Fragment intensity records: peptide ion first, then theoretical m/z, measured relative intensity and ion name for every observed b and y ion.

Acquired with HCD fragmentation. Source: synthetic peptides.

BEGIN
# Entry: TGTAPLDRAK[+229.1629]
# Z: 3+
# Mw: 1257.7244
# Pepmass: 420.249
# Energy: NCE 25
159.076/0.110 <b2>
260.124/0.060 <b3>
302.211/0.060 <y3++>
359.724/0.010 <y4++>
376.276/0.050 <y1>
416.266/0.050 <y5++>
447.313/0.020 <y2>
464.793/1.000 <y6++>
500.311/0.350 <y7++>
550.835/0.400 <y8++>
579.346/0.330 <y9++>
END

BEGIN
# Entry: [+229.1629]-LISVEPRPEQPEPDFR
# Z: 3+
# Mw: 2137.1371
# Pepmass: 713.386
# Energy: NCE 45
175.119/0.330 <y1>
322.187/1.000 <y2>
332.158/0.010 <y5++>
343.254/0.280 <b1>
456.338/0.160 <b2>
512.821/0.010 <b7++>
534.267/0.100 <y4>
543.370/0.260 <b3>
625.869/0.030 <b9++>
642.439/0.080 <b4>
684.339/0.010 <y11++>
689.898/0.020 <b10++>
760.362/0.060 <y6>
771.481/0.110 <b5>
1114.516/0.050 <y9>
END

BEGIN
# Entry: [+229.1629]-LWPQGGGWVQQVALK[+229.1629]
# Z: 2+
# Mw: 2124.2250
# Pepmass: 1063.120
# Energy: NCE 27
343.254/0.470 <b1>
376.276/0.350 <y1>
489.360/0.180 <y2>
529.334/1.000 <b2>
560.397/0.240 <y3>
626.386/0.020 <b3>
659.465/0.070 <y4>
754.445/0.080 <b4>
787.524/0.070 <y5>
798.957/0.220 <y13++>
811.466/0.040 <b5>
868.488/0.030 <b6>
891.996/0.200 <y14++>
915.582/0.080 <y6>
925.509/0.030 <b7>
1014.651/0.050 <y7>
1111.589/0.040 <b8>
1200.730/0.010 <y8>
1210.657/0.040 <b9>
1257.752/0.020 <y9>
1314.773/0.020 <y10>
1338.716/0.020 <b10>
1371.795/0.030 <y11>
1466.774/0.020 <b11>
1565.843/0.020 <b12>
1596.906/0.140 <y13>
1636.880/0.010 <b13>
1782.985/0.010 <y14>
END

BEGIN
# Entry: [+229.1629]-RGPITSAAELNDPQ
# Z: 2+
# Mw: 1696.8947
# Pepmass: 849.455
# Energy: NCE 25
244.129/0.140 <y2>
359.156/0.020 <y3>
556.817/0.020 <b9++>
613.359/0.020 <b10++>
670.380/0.030 <b11++>
727.894/1.000 <b12++>
776.420/0.020 <b13++>
1112.626/0.020 <b9>
1225.710/0.010 <b10>
1339.753/0.020 <b11>
1454.780/0.070 <b12>
END